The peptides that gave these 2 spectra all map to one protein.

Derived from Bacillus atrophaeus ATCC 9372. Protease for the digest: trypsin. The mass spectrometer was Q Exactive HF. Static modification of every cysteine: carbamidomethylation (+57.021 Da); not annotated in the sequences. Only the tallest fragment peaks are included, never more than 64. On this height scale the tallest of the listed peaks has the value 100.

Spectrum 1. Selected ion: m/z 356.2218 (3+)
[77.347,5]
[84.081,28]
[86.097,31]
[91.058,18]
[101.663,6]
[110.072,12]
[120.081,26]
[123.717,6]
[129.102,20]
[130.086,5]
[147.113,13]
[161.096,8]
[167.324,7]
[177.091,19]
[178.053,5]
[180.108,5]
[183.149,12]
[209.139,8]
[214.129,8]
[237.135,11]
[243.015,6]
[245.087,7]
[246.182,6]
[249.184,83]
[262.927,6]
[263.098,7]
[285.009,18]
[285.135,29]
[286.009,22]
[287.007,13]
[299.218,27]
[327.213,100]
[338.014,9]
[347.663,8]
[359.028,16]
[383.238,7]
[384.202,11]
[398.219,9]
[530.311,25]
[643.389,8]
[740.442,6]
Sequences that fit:
- RGIPIFHVK | 0.99
Identified fragments: 84.081 is imm K-NH3; 86.097 is imm L/I; 110.072 is imm H; 120.081 is imm F; 129.102 is y1-H2O; 130.086 is y1-NH3; 147.113 is y1; 209.139 is int HV-CO; 214.129 is b2; 237.135 is int HV; 246.182 is y2; 285.135 is int FH; 299.218 is a3; 327.213 is b3; 383.238 is y3; 384.202 is int FHV; 398.219 is int IFH; 530.311 is y4; 643.389 is y5; 740.442 is y6

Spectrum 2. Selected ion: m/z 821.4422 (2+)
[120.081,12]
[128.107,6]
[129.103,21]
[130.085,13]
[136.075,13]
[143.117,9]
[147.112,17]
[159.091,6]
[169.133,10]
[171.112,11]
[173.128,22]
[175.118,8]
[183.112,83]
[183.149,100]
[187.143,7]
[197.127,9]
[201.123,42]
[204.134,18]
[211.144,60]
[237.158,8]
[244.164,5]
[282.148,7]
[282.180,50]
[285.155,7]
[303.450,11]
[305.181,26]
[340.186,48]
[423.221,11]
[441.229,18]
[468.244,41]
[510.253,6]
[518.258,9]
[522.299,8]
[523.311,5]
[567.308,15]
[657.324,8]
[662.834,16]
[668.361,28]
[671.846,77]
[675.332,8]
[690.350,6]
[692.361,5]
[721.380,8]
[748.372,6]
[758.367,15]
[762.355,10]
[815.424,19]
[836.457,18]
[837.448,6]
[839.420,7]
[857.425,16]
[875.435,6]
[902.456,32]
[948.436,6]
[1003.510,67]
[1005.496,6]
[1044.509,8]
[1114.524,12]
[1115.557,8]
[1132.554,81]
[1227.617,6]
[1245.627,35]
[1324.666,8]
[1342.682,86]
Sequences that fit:
- VTVPLETSFTVYTGK | 0.99
Identified fragments: 120.081 is imm F; 129.103 is y1-H2O; 130.085 is y1-NH3; 136.075 is imm Y; 147.112 is y1; 169.133 is int VP-CO; 173.128 is a2; 183.112 is b2-H2O; 183.149 is int PL-CO; 197.127 is int VP; 201.123 is b2; 204.134 is y2; 211.144 is int PL; 282.180 is b3-H2O; 305.181 is y3; 340.186 is int PLE; 468.244 is y4; 567.308 is y5; 662.834 is y12-H2O++; 668.361 is y6; 671.846 is y12++; 675.332 is int PLETSF; 721.380 is y13++; 815.424 is y7; 902.456 is y8; 1003.510 is y9; 1114.524 is y10-H2O; 1132.554 is y10; 1227.617 is y11-H2O; 1245.627 is y11; 1324.666 is y12-H2O; 1342.682 is y12

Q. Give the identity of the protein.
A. Sporulation protein (BATR1942_10985, A0ABM5LZ49).

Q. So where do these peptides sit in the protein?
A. RGIPIFHVK (32-40), VTVPLETSFTVYTGK (254-268).

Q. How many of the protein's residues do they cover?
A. The protein has 396 residues and they cover 24 of them (6%).